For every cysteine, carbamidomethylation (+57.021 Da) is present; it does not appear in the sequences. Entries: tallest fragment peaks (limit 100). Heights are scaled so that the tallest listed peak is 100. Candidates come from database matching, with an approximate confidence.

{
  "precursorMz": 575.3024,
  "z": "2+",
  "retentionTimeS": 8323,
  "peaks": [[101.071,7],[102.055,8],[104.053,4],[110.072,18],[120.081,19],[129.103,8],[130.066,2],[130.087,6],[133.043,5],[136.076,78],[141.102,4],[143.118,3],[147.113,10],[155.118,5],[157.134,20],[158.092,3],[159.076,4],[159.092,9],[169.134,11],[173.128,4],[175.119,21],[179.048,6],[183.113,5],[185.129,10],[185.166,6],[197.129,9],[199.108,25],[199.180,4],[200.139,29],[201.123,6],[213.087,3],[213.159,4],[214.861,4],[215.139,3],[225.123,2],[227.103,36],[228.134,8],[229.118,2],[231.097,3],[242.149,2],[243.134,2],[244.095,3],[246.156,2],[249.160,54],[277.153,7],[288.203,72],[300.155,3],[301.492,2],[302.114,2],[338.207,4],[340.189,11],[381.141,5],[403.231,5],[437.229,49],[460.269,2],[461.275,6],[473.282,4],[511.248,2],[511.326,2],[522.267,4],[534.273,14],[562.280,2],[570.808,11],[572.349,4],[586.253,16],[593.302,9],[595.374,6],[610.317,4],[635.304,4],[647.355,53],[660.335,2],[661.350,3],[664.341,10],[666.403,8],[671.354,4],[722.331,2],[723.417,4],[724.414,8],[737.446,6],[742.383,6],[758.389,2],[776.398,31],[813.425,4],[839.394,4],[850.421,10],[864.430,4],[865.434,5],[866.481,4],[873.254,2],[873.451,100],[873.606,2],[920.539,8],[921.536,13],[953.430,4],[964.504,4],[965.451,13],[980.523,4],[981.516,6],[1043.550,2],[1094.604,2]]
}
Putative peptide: LYPELMDLR - probable
PTMs: none; Monoisotopic mass: 1148.5900 Da; Precursor mass error: +0.2 ppm; Share of listed intensity explained: 57%; Bonds covered: 7 of 8; Precursor neutral mass: 1148.590 Da
Fragment ions: 175.119 y1; 288.203 y2; 403.231 y3; 534.273 y4; 647.355 y5; 776.398 y6; 873.451 y7; 437.229 y7++; 277.153 b2; 158.092 y1-NH3; 758.389 y6-H2O; 249.160 a2; 199.108 PE-CO internal; 201.123 DL-CO internal; 215.139 EL-CO internal; 225.123 EL-H2O internal; 227.103 PE internal; 229.118 DL internal; 243.134 EL internal; 340.189 PEL internal; 586.253 PELMD internal; 102.055 imm E; 104.053 imm M; 136.076 imm Y

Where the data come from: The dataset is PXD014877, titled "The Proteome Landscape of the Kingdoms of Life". Recorded for this sample: organism: Gallus gallus; fraction: high-pH fraction 7. Protease used: trypsin. Which instrument and fragmentation? Q Exactive and HCD.